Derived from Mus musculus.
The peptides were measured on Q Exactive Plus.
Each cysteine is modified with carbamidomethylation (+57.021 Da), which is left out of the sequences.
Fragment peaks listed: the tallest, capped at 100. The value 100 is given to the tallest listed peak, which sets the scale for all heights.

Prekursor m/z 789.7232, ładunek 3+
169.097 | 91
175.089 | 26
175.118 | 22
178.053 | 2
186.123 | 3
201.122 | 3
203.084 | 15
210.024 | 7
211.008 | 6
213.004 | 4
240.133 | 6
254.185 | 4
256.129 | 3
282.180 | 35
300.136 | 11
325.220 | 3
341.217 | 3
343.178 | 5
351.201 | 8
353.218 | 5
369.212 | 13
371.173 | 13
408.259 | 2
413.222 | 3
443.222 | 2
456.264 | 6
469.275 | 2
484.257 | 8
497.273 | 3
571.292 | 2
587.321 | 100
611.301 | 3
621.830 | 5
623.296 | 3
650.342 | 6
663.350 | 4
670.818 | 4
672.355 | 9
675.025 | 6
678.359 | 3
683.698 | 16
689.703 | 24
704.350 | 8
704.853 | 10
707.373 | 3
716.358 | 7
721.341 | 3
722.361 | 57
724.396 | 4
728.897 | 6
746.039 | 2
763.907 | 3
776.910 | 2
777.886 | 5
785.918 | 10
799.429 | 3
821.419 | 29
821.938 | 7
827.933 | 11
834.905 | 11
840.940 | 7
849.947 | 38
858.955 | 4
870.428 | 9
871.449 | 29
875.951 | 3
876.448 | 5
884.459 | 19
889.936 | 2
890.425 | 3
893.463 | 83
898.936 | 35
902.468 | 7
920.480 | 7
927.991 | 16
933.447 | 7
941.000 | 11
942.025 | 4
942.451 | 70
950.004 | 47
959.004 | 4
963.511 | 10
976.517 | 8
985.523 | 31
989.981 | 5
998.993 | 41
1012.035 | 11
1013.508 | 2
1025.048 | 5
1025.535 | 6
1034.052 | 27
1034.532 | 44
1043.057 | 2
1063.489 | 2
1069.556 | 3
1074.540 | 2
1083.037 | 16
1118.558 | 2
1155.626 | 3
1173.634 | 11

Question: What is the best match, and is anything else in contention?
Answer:
  MAPALSGANLTS[Phospho]PRVPLSAYDR (confident, 99%)

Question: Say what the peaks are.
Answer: 175.118 is y1; 821.419 is y7; 920.480 is y8; 1173.634 is y10; 587.321 is y10++; 670.818 is y11++; 721.341 is y12++; 777.886 is y13++; 834.905 is y14++; 870.428 is y15++; 898.936 is y16++; 942.451 is y17++; 998.993 is y18++; 1083.037 is y20++; 722.361 is y20+++; 1118.558 is y21++; 746.039 is y21+++; 203.084 is b2; 300.136 is b3; 371.173 is b4; 484.257 is b5; 571.292 is b6; 902.468 is y8-H2O; 1155.626 is y10-H2O; 621.830 is y11-H3PO4++; 672.355 is y12-H3PO4++; 728.897 is y13-H3PO4++; 785.918 is y14-H3PO4++; 849.947 is y16-H3PO4++; 889.936 is y16-H2O++; 890.425 is y16-NH3++; 893.463 is y17-H3PO4++; 933.447 is y17-H2O++; 950.004 is y18-H3PO4++; 989.981 is y18-H2O++; 985.523 is y19-H3PO4++; 1034.052 is y20-H3PO4++; 175.089 is a2; 343.178 is a4; 456.264 is a5; 169.097 is AP internal; 201.122 is LS internal; 240.133 is APA internal; 282.180 is PAL internal; 353.218 is APAL internal; 369.212 is PALS internal; 497.273 is PALSGA internal